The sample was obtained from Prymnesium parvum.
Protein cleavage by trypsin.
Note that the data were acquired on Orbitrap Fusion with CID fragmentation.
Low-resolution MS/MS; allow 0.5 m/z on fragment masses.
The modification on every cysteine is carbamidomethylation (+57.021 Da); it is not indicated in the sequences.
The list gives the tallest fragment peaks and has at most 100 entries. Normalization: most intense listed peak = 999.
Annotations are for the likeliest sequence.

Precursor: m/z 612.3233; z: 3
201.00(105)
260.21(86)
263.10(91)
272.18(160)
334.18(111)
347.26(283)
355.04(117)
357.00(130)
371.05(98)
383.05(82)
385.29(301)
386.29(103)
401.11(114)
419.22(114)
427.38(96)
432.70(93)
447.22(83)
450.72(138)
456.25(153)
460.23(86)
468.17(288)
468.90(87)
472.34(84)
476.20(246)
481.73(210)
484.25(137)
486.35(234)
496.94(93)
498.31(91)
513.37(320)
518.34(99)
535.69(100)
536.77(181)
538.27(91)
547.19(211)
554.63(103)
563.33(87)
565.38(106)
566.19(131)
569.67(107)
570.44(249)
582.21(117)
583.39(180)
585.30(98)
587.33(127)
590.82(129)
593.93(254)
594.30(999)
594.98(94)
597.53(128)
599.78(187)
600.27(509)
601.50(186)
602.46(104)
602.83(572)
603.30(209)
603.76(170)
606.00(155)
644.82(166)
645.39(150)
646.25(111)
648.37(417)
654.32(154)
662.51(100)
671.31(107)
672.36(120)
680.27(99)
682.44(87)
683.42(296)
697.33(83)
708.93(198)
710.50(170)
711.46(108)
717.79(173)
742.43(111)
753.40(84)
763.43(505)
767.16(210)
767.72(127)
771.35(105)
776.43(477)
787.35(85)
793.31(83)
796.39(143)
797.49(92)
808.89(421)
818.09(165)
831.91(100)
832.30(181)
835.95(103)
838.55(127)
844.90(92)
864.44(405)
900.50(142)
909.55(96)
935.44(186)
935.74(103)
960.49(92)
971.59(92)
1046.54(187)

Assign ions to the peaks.
mz,ion
260.21,y2 +LK
347.26,y3 +S
476.20,y4 +E
648.37,y6 +TA
763.43,y7 +D
864.44,y8 +T
935.44,y9 +A
767.72,y15++
818.09,y16++ +T
672.36,b7
900.50,b9 +VE
971.59,b10 +A
486.35,b10++
536.77,b11++ +T
594.30,b12++ +D
644.82,b13++ +T
844.90,b17++
808.89,y16-H2O++
583.39,b6-H2O

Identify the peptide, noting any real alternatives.
1) VTTVSIAVEATDTAESLK [almost certain, 99%]